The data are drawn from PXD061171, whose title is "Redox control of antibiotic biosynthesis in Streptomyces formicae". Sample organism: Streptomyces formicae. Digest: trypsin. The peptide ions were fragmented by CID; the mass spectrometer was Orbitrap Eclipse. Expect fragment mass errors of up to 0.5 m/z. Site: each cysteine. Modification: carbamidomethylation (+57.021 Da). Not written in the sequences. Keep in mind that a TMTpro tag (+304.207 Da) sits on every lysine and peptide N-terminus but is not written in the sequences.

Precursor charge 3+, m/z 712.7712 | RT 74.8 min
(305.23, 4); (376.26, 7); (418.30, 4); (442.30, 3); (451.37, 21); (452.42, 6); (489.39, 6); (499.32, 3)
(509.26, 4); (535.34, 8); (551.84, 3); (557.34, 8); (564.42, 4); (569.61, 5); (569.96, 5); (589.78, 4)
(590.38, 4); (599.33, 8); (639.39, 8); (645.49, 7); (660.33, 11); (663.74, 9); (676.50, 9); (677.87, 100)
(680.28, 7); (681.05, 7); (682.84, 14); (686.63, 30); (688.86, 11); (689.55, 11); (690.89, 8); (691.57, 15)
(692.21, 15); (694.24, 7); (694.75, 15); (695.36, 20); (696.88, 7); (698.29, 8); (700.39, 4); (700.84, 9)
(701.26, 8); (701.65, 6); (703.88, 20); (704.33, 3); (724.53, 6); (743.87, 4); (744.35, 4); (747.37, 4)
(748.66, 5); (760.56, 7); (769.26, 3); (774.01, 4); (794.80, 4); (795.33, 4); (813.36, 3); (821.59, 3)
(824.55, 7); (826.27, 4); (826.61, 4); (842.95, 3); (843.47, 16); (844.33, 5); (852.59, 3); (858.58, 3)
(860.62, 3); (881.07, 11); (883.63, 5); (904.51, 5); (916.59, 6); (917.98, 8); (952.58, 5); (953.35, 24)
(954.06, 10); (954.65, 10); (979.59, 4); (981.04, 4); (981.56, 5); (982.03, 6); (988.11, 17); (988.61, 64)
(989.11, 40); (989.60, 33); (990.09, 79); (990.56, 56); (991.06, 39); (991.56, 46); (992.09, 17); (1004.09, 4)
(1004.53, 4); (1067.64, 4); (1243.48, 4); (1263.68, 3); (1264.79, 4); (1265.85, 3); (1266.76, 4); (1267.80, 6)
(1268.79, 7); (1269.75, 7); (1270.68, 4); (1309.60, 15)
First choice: AITVASGYWKK 0.90
PTMs: only the fixed ones
Protein: Serine protease (KY5_5120, A0A291QF06)
Species: Streptomyces formicae
Observed mass: 2135.292 Da
Order taken from the database: none
Fragment annotation: b1 (376.26) | y1 (451.37) | y1 isotope (452.42) | b2 (489.39) | b3 (590.38) | y5^2+ (645.49) | y6^2+ (688.86) | y7^2+ (724.53) | b5 (760.56) | y8^2+ (774.01) | y9^2+ (824.55) | b10^2+ (843.47) | y10^2+ (881.07) | y2 (883.63) | b7 (904.51) | b8 (1067.64)